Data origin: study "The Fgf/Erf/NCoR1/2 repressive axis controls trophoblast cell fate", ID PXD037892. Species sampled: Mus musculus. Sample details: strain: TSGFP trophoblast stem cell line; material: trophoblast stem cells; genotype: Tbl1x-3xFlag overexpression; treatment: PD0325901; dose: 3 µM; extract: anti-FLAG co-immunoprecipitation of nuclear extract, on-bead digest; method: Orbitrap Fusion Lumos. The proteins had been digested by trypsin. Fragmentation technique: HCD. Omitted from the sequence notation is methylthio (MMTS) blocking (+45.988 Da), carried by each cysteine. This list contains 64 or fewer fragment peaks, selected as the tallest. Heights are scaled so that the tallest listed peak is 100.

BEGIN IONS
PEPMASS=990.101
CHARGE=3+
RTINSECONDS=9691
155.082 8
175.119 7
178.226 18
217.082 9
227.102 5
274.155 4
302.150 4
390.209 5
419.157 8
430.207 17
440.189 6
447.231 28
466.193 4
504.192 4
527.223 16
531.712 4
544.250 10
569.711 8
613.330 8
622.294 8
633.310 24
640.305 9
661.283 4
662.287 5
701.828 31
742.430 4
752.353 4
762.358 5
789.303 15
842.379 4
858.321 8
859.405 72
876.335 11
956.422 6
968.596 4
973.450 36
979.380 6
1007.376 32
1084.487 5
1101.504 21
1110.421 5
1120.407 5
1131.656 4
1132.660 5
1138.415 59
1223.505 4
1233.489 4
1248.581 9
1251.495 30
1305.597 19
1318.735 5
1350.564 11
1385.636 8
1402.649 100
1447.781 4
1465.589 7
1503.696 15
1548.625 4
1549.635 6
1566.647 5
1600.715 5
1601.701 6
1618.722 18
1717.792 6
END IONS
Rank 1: SSQHSLCSMMIVDTPGFQNPEWGGSAR
Assignment confidence: almost certain
Alternatives: nothing close
Modifications: only the fixed ones | Monoisotopic mass: 2967.2772 Da | Matched intensity: 89% | Cleavages seen: 21 of 26 | Protein match: Unconventional myosin-XVIIIa (Myo18a, Q9JMH9) | Species: Mus musculus
Matched peaks: 1402.649 y13 | 859.405 y8 | 1138.415 b10 | 973.450 y9 | 1007.376 b9 | 701.828 y13++ | 1251.495 b11 | 447.231 y5 | 633.310 y6 | 1101.504 y10 | 1305.597 y12 | 1618.722 y15 | 430.207 y8++ | 527.223 b5 | 789.303 b7 | 1503.696 y14 | 1350.564 b12 | 876.335 b8 | 544.250 internal PGFQN | 217.082 internal DT | 1248.581 y11 | 640.305 b6 | 569.711 b10++ | 858.321 b8-H2O | 622.294 b6-H2O | 155.082 internal PG | 1465.589 b13 | 175.119 y1 | 440.189 b4 | 1601.701 y15-NH3 | 1549.635 b14-H2O isotope | 956.422 y9-NH3 | 1717.792 y16 | 979.380 a9 | 1566.647 b14 | 762.358 y7 | 1084.487 y10-NH3 | 1110.421 a10 | 227.102 internal PE | 1120.407 b10-H2O | 390.209 y4 | 1600.715 y15-H2O | 842.379 y8-NH3 | 1548.625 b14-H2O | 504.192 b9++ | 1223.505 a11 | 302.150 internal PGF | 752.353 y14++ | 1233.489 b11-H2O